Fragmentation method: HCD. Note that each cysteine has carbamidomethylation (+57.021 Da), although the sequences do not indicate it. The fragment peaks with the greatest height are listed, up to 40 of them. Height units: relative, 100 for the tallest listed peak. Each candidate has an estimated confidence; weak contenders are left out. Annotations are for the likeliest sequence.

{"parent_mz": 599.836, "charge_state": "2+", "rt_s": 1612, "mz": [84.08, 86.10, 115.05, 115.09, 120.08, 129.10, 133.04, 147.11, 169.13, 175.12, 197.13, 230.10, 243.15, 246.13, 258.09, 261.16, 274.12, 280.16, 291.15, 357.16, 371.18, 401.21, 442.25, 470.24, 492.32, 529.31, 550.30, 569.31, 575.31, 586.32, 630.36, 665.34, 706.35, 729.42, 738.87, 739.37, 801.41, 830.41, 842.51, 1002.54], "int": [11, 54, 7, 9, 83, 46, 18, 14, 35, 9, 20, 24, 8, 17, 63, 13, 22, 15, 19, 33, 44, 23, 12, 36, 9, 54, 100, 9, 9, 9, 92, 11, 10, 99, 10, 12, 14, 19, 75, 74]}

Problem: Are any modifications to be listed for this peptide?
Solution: Nope.

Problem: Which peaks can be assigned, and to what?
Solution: 175.12 = y1 +R | 529.31 = y5 | 630.36 = y6 +T | 729.42 = y7 +V | 842.51 = y8 +L | 1002.54 = y9 +C | 550.30 = y10++ +P | 197.13 = b2 +VP | 357.16 = b3 +C | 470.24 = b4 +L | 569.31 = b5 +V | 169.13 = a2 | 442.25 = a4 | 230.10 = PC-CO internal | 246.13 = CL-CO internal | 258.09 = PC internal | 274.12 = CL internal | 371.18 = PCL internal | 86.10 = imm L/I | 133.04 = imm C(cam)

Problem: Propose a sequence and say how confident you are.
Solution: VPCLVTPVTGR
ID confidence: near certain

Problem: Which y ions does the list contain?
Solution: y1, y5, y6, y7, y8, y9 and y10.

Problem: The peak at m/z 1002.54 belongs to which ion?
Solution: That peak, m/z 1002.54, is y9: the last 9 residues (CLVTPVTGR), charge 1+.